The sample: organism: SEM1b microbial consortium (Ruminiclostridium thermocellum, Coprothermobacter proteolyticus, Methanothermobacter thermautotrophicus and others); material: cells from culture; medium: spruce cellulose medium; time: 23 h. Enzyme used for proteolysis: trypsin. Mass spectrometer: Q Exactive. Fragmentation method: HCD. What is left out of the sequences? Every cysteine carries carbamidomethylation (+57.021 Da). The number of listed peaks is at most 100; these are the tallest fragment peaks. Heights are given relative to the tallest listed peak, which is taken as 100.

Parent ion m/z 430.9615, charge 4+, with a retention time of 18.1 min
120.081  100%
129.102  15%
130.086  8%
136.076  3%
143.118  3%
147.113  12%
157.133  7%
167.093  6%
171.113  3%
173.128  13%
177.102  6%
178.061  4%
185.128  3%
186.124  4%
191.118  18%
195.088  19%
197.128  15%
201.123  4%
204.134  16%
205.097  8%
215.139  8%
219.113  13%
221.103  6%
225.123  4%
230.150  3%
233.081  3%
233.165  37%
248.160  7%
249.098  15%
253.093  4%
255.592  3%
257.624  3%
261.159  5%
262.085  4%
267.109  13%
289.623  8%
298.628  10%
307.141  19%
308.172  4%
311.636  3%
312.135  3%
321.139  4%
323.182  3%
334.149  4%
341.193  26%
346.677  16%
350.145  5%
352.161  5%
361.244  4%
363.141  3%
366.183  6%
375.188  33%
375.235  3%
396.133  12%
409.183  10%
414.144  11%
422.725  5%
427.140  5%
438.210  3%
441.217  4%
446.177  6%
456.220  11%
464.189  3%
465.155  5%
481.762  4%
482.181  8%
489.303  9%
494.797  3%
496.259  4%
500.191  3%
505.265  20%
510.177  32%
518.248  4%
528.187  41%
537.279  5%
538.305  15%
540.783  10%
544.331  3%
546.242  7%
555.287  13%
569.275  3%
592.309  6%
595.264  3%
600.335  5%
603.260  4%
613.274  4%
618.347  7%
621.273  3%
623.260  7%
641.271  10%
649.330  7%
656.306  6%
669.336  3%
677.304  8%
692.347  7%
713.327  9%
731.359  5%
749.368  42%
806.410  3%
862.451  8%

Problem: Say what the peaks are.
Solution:
120.081	imm. F
129.102	y1-H2O
130.086	y1-NH3
143.118	int. IG-CO
147.113	y1
157.133	int. LA-CO
167.093	int. GH-CO
171.113	int. IG
185.128	int. LA
186.124	y2-H2O
191.118	int. AF-CO
195.088	int. GH
204.134	y2
219.113	int. AF
233.165	int. FI-CO
249.098	b2-H2O
253.093	int. DH
255.592	b4-H2O++
261.159	int. FI
262.085	int. M[Oxidation]N
267.109	b2
308.172	int. IGH
312.135	b5-H2O++
321.139	b5++
323.182	y3-H2O
341.193	y3
346.677	y6++
350.145	b3-CH4SO
352.161	int. HVD
366.183	y7-H2O++
375.188	y7++
396.133	b3-H2O
409.183	int. GHVD
414.144	b3
422.725	y8-H2O++
438.210	y4-H2O
456.220	y4
464.189	b4-CH4SO
496.259	y9-H2O++
500.191	a4
505.265	y9++
510.177	b4-H2O
528.187	b4
537.279	y5-H2O
540.783	y10++
555.287	y5
613.274	a5
623.260	b5-H2O
641.271	b5
692.347	y6
731.359	y7-H2O
749.368	y7
862.451	y8

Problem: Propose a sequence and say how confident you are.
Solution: EHM[Oxidation]NLAFIGHVDHGK - secure, 99%